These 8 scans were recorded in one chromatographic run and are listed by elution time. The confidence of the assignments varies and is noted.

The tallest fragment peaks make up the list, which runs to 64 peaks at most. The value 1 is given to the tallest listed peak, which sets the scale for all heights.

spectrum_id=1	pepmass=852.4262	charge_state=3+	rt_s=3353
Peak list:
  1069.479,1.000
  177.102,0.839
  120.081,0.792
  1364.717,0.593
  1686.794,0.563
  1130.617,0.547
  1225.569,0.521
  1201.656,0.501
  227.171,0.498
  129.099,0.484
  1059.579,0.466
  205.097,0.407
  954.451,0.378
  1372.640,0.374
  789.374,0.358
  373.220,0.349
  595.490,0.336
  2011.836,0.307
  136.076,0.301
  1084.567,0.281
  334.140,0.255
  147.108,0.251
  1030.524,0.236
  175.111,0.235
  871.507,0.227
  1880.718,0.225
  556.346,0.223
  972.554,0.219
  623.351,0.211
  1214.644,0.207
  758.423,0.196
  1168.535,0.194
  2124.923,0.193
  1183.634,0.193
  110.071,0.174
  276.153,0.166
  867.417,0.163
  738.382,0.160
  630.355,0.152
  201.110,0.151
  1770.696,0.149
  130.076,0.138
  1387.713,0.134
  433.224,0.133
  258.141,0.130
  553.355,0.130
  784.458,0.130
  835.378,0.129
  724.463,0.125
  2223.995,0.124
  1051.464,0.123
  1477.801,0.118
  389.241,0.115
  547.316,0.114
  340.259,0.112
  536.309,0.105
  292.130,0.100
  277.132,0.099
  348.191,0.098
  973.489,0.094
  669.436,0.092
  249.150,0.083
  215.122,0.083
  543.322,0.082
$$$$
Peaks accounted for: [(623.351, "y5+"), (738.382, "y6+"), (867.417, "y7+"), (954.451, "y8+"), (1069.479, "y9+"), (1168.535, "y10+"), (1225.569, "y11+"), (1372.640, "y12+"), (784.458, "b7+"), (1084.567, "b10+"), (1183.634, "b11+"), (1387.713, "b13+"), (130.076, "y2-NH3++"), (1051.464, "y9-H2O+"), (348.191, "internal SIF"), (120.081, "immonium F")]
Putative IDs:
- LKQIDVSN[Deamidated]GQVFGVN[Deamidated]SEDSIFTR (0.80)
- LKQIDVSNGQ[Deamidated]VFGVN[Deamidated]SEDSIFTR (0.10)
The doubt is over which residue is modified.
Measured neutral mass: 2554.257 Da

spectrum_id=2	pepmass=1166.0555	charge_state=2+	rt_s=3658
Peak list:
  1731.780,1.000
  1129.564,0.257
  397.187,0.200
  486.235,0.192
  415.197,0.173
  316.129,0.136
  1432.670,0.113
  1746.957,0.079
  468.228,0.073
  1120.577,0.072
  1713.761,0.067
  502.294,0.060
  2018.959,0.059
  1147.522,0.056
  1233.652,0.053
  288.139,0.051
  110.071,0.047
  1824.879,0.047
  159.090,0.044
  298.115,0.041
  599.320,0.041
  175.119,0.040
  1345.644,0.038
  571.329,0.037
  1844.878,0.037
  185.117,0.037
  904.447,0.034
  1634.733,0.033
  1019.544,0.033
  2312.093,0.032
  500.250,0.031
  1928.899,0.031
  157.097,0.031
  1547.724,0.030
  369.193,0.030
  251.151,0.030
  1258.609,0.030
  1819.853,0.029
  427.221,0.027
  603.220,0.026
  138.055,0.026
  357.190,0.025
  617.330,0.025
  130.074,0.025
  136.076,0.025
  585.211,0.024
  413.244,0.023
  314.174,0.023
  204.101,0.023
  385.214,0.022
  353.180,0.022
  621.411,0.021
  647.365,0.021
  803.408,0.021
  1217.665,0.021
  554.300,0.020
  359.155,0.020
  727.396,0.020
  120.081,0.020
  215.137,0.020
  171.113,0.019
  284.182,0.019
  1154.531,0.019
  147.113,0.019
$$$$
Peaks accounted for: [(175.119, "y1+"), (502.294, "y4+"), (617.330, "y5+"), (803.408, "y6+"), (904.447, "y7+"), (1129.564, "y9+"), (1258.609, "y10+"), (1345.644, "y11+"), (1432.670, "y12+"), (1634.733, "y14+"), (1731.780, "y15+"), (1844.878, "y16+"), (316.129, "b2+"), (415.197, "b3+"), (486.235, "b4+"), (599.320, "b5+"), (1713.761, "b15+"), (298.115, "b2-H2O+"), (397.187, "b3-H2O+"), (468.228, "b4-H2O+"), (288.139, "a2+"), (171.113, "internal VA"), (357.190, "internal WVA"), (159.090, "immonium W")]
Putative IDs:
- EWVAIPSDSSEPQTWDEVVR isolated at M+1 (0.99)
Measured neutral mass: 2330.096 Da (M+1 peak)

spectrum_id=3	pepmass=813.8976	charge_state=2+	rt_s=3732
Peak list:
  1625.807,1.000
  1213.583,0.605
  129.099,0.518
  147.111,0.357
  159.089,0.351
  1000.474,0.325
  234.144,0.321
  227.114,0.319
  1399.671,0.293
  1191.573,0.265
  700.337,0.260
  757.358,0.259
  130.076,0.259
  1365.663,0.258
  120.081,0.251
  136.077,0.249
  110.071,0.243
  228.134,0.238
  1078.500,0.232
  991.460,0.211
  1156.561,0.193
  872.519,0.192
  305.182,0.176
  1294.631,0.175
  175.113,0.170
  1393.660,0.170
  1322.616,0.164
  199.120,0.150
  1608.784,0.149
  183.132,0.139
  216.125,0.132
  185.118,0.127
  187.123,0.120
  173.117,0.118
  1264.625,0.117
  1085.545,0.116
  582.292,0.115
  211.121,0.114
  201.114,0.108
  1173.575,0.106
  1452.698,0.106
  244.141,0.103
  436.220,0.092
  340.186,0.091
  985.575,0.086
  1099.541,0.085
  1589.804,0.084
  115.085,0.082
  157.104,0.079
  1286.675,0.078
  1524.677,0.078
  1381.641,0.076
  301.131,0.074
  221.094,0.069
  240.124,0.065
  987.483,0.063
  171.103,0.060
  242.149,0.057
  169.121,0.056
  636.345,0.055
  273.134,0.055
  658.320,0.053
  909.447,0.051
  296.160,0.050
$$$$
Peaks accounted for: [(147.111, "y1+"), (234.144, "y2+"), (305.182, "y3+"), (436.220, "y4+"), (636.345, "y6+"), (1000.474, "y10+"), (1099.541, "y11+"), (1156.561, "y12+"), (1213.583, "y13+"), (1399.671, "y14+"), (700.337, "y14++"), (757.358, "y15++"), (228.134, "b2+"), (991.460, "b10+"), (1078.500, "b11+"), (1191.573, "b12+"), (1322.616, "b13+"), (1393.660, "b14+"), (1381.641, "y14-H2O+"), (1173.575, "b12-H2O+"), (1365.663, "a14+"), (273.134, "internal NW-CO"), (301.131, "internal NW"), (159.089, "immonium W")]
Putative IDs:
- INWGGVGGIDSIMASK plus a sodium ion in place of a proton (+21.982 Da), site not determined (0.90)
Measured neutral mass: 1625.781 Da

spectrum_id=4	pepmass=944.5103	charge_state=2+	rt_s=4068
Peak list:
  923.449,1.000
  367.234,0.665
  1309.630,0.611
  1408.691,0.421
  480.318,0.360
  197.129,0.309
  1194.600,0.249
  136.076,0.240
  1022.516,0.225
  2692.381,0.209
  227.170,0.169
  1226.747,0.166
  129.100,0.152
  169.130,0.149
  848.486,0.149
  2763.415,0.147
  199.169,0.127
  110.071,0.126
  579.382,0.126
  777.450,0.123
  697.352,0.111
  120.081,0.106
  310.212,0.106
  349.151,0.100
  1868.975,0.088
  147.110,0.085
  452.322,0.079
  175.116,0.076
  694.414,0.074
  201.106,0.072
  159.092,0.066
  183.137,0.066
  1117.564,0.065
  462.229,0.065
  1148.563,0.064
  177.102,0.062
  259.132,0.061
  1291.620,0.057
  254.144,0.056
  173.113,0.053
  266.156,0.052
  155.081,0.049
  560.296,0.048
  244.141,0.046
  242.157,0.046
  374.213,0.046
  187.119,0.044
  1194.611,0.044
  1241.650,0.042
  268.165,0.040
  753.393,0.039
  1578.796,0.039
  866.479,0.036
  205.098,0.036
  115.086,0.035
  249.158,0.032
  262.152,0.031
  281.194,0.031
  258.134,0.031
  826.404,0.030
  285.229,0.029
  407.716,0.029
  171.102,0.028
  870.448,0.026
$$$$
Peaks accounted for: [(175.116, "y1+"), (374.213, "y3+"), (560.296, "y4+"), (697.352, "y5+"), (826.404, "y6+"), (923.449, "y7+"), (1022.516, "y8+"), (1194.600, "y10+"), (1309.630, "y11+"), (1408.691, "y12+"), (1578.796, "y14+"), (197.129, "b2+"), (310.212, "b3+"), (367.234, "b4+"), (480.318, "b5+"), (579.382, "b6+"), (694.414, "b7+"), (1291.620, "y11-H2O+"), (777.450, "b8-H2O+"), (848.486, "b9-H2O+"), (169.130, "a2+"), (452.322, "a5+"), (268.165, "internal AVP"), (110.071, "immonium H"), (159.092, "immonium W")]
Putative IDs:
- [Delta:H(2)C(2)]-VALGLVDTAVPEHWAQR (0.90)
Precursor error: +3.1 ppm; Measured neutral mass: 1887.006 Da

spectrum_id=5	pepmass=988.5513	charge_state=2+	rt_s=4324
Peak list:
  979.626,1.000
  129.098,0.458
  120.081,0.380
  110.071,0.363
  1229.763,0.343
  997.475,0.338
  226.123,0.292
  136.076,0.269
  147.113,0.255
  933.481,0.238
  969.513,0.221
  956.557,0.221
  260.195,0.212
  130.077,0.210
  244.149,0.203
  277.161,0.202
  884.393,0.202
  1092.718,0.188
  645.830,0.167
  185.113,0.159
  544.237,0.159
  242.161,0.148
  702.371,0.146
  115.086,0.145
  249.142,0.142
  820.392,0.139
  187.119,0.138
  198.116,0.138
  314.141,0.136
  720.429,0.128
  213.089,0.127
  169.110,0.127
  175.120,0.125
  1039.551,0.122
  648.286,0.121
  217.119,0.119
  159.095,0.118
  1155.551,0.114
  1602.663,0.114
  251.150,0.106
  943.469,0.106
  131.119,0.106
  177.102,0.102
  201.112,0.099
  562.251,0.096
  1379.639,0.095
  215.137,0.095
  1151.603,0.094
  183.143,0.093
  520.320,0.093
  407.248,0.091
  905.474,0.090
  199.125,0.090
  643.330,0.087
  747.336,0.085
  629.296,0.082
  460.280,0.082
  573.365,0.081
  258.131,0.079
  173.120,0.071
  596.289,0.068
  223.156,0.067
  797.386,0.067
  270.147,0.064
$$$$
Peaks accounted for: [(147.113, "y1+"), (260.195, "y2+"), (460.280, "y4+"), (573.365, "y5+"), (979.626, "y9+"), (1092.718, "y10+"), (1229.763, "y11+"), (747.336, "b7+"), (884.393, "b8+"), (997.475, "b9+"), (596.289, "b11++"), (645.830, "b12++"), (702.371, "b13++"), (820.392, "b8-CH4SO+"), (933.481, "b9-CH4SO+"), (110.071, "immonium H")]
Putative IDs:
- M[Oxidation]SN[Deamidated]GQLVHLPPVILAELK (0.75)
- M[Oxidation]SNGQ[Deamidated]LVHLPPVILAELK (0.15)
The doubt is over which residue is modified.
Measured neutral mass: 1975.088 Da

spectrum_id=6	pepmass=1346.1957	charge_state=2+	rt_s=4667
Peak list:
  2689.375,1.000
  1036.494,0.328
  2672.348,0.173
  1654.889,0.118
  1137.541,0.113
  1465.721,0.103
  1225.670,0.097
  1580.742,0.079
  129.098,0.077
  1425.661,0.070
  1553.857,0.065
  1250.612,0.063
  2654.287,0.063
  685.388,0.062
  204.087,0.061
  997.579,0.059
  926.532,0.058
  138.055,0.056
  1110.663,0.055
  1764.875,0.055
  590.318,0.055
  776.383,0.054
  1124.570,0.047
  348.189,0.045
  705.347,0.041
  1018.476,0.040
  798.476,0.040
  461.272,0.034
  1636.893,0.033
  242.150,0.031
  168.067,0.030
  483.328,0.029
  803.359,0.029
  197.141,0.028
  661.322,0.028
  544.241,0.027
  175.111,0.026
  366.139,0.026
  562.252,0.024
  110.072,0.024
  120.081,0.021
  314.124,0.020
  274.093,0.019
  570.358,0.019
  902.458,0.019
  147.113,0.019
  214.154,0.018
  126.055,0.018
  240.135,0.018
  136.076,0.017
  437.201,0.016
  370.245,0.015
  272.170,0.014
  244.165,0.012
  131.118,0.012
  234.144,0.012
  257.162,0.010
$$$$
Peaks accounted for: [(147.113, "y1+"), (234.144, "y2+"), (348.189, "y3+"), (461.272, "y4+"), (590.318, "y5+"), (705.347, "y6+"), (776.383, "y7+"), (1036.494, "y9+"), (1137.541, "y10+"), (1250.612, "y11+"), (1465.721, "y13+"), (1580.742, "y14+"), (1764.875, "y16+"), (257.162, "b2+"), (370.245, "b3+"), (483.328, "b4+"), (570.358, "b5+"), (685.388, "b6+"), (798.476, "b7+"), (926.532, "b8+"), (997.579, "b9+"), (1110.663, "b10+"), (1225.670, "b11+"), (1553.857, "b14+"), (1654.889, "b15+"), (1018.476, "y9-H2O+"), (240.135, "b2-NH3+"), (1636.893, "b15-H2O+"), (214.154, "internal QL-CO"), (242.150, "internal QL"), (136.076, "immonium Y")]
Putative IDs:
- KQLLSDLQALN[Deamidated]SQLTPYADELNSK isolated at M+1 (0.90)
Measured neutral mass: 2690.377 Da (M+1 peak)

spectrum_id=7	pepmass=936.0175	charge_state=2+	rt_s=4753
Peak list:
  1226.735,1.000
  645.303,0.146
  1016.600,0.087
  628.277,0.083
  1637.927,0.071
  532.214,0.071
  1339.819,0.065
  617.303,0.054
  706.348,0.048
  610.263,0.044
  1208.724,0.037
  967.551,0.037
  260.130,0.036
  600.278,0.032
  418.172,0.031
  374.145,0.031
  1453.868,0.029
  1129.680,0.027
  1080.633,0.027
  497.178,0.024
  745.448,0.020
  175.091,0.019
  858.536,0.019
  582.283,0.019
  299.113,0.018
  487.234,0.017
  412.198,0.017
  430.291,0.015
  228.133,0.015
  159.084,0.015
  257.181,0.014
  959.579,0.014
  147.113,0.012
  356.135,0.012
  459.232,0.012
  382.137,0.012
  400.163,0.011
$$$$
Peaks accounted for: [(147.113, "y1+"), (745.448, "y7+"), (858.536, "y8+"), (959.579, "y9+"), (1016.600, "y10+"), (1129.680, "y11+"), (1226.735, "y12+"), (1339.819, "y13+"), (1453.868, "y14+"), (418.172, "b4+"), (532.214, "b5+"), (645.303, "b6+"), (1208.724, "y12-H2O+"), (1637.927, "y15-H2O+"), (400.163, "b4-H2O+"), (628.277, "b6-NH3+"), (617.303, "a6+"), (228.133, "internal NI"), (374.145, "internal GW[Oxidation]N"), (487.234, "internal GW[Oxidation]NI")]
Putative IDs:
- SAGW[Oxidation]NIPIGTLVSEGILK (0.70)
- anything else (0.30)
Measured neutral mass: 1870.020 Da

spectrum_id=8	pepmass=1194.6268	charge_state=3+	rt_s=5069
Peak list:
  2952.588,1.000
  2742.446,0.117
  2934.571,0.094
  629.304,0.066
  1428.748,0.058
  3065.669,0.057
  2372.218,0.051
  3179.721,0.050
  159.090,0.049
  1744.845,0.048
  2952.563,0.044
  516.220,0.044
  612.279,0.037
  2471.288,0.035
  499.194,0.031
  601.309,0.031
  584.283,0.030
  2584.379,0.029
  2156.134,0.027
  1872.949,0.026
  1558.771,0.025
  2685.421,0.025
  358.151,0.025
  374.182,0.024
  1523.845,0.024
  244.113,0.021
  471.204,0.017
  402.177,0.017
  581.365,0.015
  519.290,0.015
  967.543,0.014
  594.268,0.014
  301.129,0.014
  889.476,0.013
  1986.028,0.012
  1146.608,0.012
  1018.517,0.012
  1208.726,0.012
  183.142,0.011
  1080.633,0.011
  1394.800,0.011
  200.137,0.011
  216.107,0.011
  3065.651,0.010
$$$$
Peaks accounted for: [(519.290, "y5+"), (889.476, "y8+"), (1018.517, "y9+"), (1146.608, "y10+"), (1558.771, "y14+"), (1744.845, "y15+"), (1872.949, "y16+"), (1986.028, "y17+"), (2156.134, "y19+"), (2372.218, "y21+"), (2471.288, "y22+"), (2584.379, "y23+"), (2685.421, "y24+"), (2742.446, "y25+"), (2952.563, "y27+"), (3065.651, "y28+"), (3179.721, "y29+"), (402.177, "b4+"), (516.220, "b5+"), (629.304, "b6+"), (2934.571, "y27-H2O+"), (499.194, "b5-NH3+"), (612.279, "b6-NH3+"), (374.182, "a4+"), (601.309, "a6+"), (358.151, "internal GWN"), (581.365, "internal PIGTLV"), (159.090, "immonium W")]
Putative IDs:
- SAGWNIPIGTLVSEGILKWEGPEKEQIESAVSR isolated at M+1 (0.99)
Measured neutral mass: 3580.859 Da (M+1 peak)

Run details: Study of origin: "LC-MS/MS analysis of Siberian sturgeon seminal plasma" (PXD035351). Sample species: Acipenser baerii. The sample: material: seminal plasma; treatment: LH-RH injection. Proteins were proteolysed with trypsin. Instrument of acquisition: Orbitrap Exploris 480.